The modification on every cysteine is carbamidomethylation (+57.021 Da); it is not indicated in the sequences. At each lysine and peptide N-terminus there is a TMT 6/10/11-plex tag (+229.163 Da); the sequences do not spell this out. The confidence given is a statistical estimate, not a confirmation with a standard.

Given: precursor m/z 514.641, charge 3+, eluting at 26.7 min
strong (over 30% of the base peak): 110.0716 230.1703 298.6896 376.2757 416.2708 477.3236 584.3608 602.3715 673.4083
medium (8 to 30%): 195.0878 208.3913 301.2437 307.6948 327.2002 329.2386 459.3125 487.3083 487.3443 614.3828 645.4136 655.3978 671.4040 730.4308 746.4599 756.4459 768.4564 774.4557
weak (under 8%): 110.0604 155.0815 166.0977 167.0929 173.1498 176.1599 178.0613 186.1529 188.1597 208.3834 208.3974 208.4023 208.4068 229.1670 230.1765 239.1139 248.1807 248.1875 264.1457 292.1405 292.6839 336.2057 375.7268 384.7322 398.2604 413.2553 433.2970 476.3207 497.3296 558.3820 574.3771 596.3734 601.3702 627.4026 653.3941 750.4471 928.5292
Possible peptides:
1. VSVSATPGHTK (very strong)
PTMs: only the fixed ones | Chemical formula: C62[13C]8H118N16[15N]2O20 | Calculated monoisotopic mass: 1540.8979 Da | Intensity explained: 88% | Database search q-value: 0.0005 | Protein match: Large subunit GTPase 1 homolog (LSG1, Q9H089) | Position in protein: 412-422 | Taxon: Homo sapiens | Observed mass: 1540.901 Da
Annotation: immonium H = 110.0716; internal-PG = 155.0815; internal-GH-CO = 167.0929; internal-GH = 195.0878; intact tag = 230.1703; internal-HT = 239.1139; internal-PGH = 292.1405; y3-H2O++ = 298.6896; a1 = 301.2437; y3++ = 307.6948; y4-H2O++ = 327.2002; b1 = 329.2386; y4++ = 336.2057; y5-H2O++ = 375.7268; y1 = 376.2757; y5++ = 384.7322; b2-H2O = 398.2604; b2 = 416.2708; y2-H2O = 459.3125; y2 = 477.3236; a3 = 487.3443; b3-H2O = 497.3296; a4 = 574.3771; b4-H2O = 584.3608; y3-H2O = 596.3734; b4 = 602.3715; y3 = 614.3828; a5 = 645.4136; y4-H2O = 653.3941; b5-H2O = 655.3978; y4 = 671.4040; b5 = 673.4083; a6 = 746.4599; y5-H2O = 750.4471; b6-H2O = 756.4459; y5 = 768.4564; b6 = 774.4557; b8 = 928.5292

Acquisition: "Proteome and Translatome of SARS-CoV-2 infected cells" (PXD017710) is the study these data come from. The sample was obtained from Homo sapiens. Sample details: run type: fraction series; material: cells; fraction: 8. The digestion used trypsin. How were the spectra acquired? On Q Exactive HF, using HCD.